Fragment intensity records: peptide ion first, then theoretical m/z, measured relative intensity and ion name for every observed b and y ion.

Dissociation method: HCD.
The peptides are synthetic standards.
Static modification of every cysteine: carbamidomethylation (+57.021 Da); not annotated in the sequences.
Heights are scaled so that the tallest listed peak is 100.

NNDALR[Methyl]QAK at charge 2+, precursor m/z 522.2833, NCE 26
[
(147.113 42) <y1>
(218.150 18) <y2>
(229.093 50) <b2>
(344.120 37) <b3>
(350.727 35) <y6 2+>
(408.240 16) <y7 2+>
(413.712 12) <b7 2+>
(415.157 14) <b4>
(449.230 13) <b8 2+>
(465.262 100) <y8 2+>
(516.325 15) <y4>
(629.409 18) <y5>
(698.358 12) <b6>
(700.446 69) <y6>
(815.473 78) <y7>
(826.417 12) <b7>
(897.454 56) <b8>
]

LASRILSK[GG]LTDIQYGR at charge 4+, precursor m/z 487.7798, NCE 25
[
(175.119 6) <y1>
(185.128 24) <b2>
(198.106 3) <y3 2+>
(232.140 21) <y2>
(262.135 8) <y4 2+>
(271.176 4) <b5 2+>
(318.677 11) <y5 2+>
(327.719 3) <b6 2+>
(371.235 1) <b7 2+>
(395.204 100) <y3>
(426.714 4) <y7 2+>
(428.262 8) <b4>
(438.258 8) <b11 3+>
(475.952 3) <b12 3+>
(492.303 16) <b8 2+>
(518.638 2) <b13 3+>
(523.262 87) <y4>
(541.346 25) <b5>
(548.846 8) <b9 2+>
(588.664 61) <y14 3+>
(599.369 10) <b10 2+>
(604.325 7) <y9 2+>
(612.343 75) <y15 3+>
(636.346 22) <y5>
(647.841 30) <y10 2+>
(654.430 15) <b6>
(656.883 45) <b11 2+>
(713.425 15) <b12 2+>
(741.462 6) <b7>
(751.373 25) <y6>
(760.925 4) <y12 2+>
(777.454 2) <b13 2+>
(852.421 32) <y7>
(965.505 13) <y8>
(983.600 5) <b8>
]

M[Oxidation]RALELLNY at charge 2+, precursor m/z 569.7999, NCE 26
[
(182.081 50) <y1>
(296.124 49) <y2>
(309.157 2) <b5 2+>
(365.699 15) <b6 2+>
(409.208 5) <y3>
(422.241 19) <b7 2+>
(479.263 12) <b8 2+>
(488.265 7) <b4>
(617.308 29) <b5>
(651.335 1) <y5>
(730.392 82) <b6>
(843.476 100) <b7>
(957.519 40) <b8>
]

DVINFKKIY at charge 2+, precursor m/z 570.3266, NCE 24
[
(182.081 26) <y1>
(215.103 53) <b2>
(295.165 20) <y2>
(328.187 20) <b3>
(406.737 11) <y6 2+>
(423.260 16) <y3>
(442.230 7) <b4>
(463.279 100) <y7 2+>
(479.790 91) <b8 2+>
(512.813 38) <y8 2+>
(551.355 13) <y4>
(589.298 9) <b5>
(698.424 19) <y5>
(812.466 60) <y6>
(845.488 41) <b7>
(925.551 39) <y7>
(958.572 30) <b8>
]

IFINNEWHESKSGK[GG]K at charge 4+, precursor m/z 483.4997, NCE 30
[
(147.113 6) <y1>
(261.160 24) <b2>
(331.203 1) <y5 2+>
(374.244 1) <b3>
(374.719 4) <y6 2+>
(389.251 2) <y2>
(400.876 1) <y9 3+>
(439.241 3) <y7 2+>
(446.272 5) <y3>
(481.904 2) <y11 3+>
(507.770 14) <y8 2+>
(514.916 2) <b13 3+>
(519.918 8) <y12 3+>
(533.304 13) <y4>
(557.613 16) <y13 3+>
(595.629 2) <b14 3+>
(600.810 18) <y9 2+>
(606.636 11) <y14 3+>
(661.399 2) <y5>
(665.331 12) <y10 2+>
(722.352 35) <y11 2+>
(748.431 7) <y6>
(771.870 7) <b13 2+>
(779.374 100) <y12 2+>
(835.916 10) <y13 2+>
(877.474 8) <y7>
(1014.533 7) <y8>
(1200.612 2) <y9>
]

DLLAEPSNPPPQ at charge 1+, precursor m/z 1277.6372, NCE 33
[
(147.076 2) <y1>
(229.118 2) <b2>
(244.129 21) <y2>
(341.182 37) <y3>
(342.202 4) <b3>
(413.239 3) <b4>
(438.235 100) <y4>
(542.282 3) <b5>
(552.278 2) <y5>
(736.362 5) <y7>
]

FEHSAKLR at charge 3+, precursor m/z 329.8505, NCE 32
[
(175.119 56) <y1>
(288.203 28) <y2>
(356.217 22) <y6 2+>
(414.177 3) <b3>
(416.298 19) <y3>
(420.738 2) <y7 2+>
(487.335 30) <y4>
(574.367 100) <y5>
(711.426 2) <y6>
]

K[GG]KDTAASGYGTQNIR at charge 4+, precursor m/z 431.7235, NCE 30
[
(175.119 38) <y1>
(265.656 9) <y4 2+>
(288.203 22) <y2>
(329.680 5) <b5 2+>
(365.198 6) <b6 2+>
(402.246 82) <y3>
(408.714 19) <b7 2+>
(437.225 18) <b8 2+>
(518.757 6) <b9 2+>
(530.305 100) <y4>
(547.267 7) <b10 2+>
(587.315 10) <b4>
(631.352 24) <y5>
(658.352 14) <b5>
(688.374 40) <y6>
(729.389 12) <b6>
(816.421 10) <b7>
(873.442 30) <b8>
]

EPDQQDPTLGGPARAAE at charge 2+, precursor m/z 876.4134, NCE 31
[
(148.060 3) <y1>
(219.098 1) <y2>
(227.103 2) <b2>
(446.236 6) <y4>
(517.273 1) <y5>
(520.280 4) <y11 2+>
(598.247 2) <b5>
(614.326 12) <y6>
(671.347 17) <y7>
(713.274 4) <b6>
(728.369 59) <y8>
(802.887 2) <b16 2+>
(811.892 6) <y16 2+>
(841.453 18) <y9>
(942.500 7) <y10>
(1039.553 100) <y11>
(1154.580 28) <y12>
(1282.639 10) <y13>
(1410.697 2) <y14>
(1525.724 2) <y15>
]

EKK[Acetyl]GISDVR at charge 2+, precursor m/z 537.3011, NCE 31
[
(175.119 8) <y1>
(258.145 3) <b2>
(274.187 100) <y2>
(389.214 3) <y3>
(408.732 5) <y7 2+>
(428.250 19) <b3>
(472.780 10) <y8 2+>
(476.246 19) <y4>
(485.272 1) <b4>
(589.330 7) <y5>
(598.356 1) <b5>
(646.352 65) <y6>
(800.415 15) <b7>
(816.457 59) <y7>
]

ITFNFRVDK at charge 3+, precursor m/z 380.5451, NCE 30
[
(147.113 22) <y1>
(215.139 7) <b2>
(262.140 2) <y2>
(361.208 5) <y3>
(389.714 12) <y6 2+>
(390.214 2) <b6 2+>
(463.248 32) <y7 2+>
(497.261 1) <b8 2+>
(513.772 22) <y8 2+>
(517.309 9) <y4>
(664.378 30) <y5>
(778.421 100) <y6>
(779.420 42) <b6>
(925.489 10) <y7>
]

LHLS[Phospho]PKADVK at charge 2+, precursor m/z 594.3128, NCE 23
[
(147.113 12) <y1>
(246.181 100) <y2>
(251.150 30) <b2>
(361.208 2) <y3>
(364.234 9) <b3>
(432.245 3) <y4>
(521.260 2) <b9 2+>
(531.233 6) <b4>
(537.771 15) <y9 2+>
(657.393 13) <y6>
(756.380 4) <b6>
(824.391 8) <y7>
(937.475 20) <y8>
(942.444 97) <b8>
(1041.513 15) <b9>
]